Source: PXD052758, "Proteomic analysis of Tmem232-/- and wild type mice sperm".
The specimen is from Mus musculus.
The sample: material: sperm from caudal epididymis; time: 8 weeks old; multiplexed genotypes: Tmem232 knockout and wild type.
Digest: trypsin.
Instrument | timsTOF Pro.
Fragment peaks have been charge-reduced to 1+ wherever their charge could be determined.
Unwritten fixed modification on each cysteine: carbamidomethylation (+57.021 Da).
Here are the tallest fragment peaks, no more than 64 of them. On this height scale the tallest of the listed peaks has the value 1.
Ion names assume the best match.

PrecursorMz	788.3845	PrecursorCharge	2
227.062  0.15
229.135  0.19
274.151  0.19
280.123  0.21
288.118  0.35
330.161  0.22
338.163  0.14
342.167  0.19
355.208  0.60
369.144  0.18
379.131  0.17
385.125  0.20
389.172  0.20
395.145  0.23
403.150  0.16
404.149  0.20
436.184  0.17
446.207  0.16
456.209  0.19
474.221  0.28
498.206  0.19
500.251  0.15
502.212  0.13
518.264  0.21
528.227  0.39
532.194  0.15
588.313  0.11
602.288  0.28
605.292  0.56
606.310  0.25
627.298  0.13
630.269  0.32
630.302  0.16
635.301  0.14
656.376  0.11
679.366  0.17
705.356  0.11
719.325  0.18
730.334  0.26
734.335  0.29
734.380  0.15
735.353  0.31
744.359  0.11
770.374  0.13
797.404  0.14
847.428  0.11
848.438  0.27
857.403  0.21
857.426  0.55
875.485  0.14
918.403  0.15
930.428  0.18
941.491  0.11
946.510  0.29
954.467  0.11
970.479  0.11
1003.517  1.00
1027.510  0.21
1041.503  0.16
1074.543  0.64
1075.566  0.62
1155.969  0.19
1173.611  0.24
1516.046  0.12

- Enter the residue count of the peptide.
  It contains 15 residues.

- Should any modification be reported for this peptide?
  Modifications to report: none.

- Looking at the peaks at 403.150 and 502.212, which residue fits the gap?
  gap=99.062; residue=valine (V); residue mass=99.068

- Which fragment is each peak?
  355.208 → y3+ +HAK
518.264 → y4+ +Y
734.335 → y6+ +ES
847.428 → y7+ +L
946.510 → y8+ +V
1003.517 → y9+ +G
1074.543 → y10+ +A
1173.611 → y11+ +V
288.118 → b3+ +SAE
403.150 → b4+ +D
502.212 → b5+ +V
630.269 → b7+ +AG

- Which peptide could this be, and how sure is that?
  1. SAEDVAGVLESYHAK	almost certain, 99%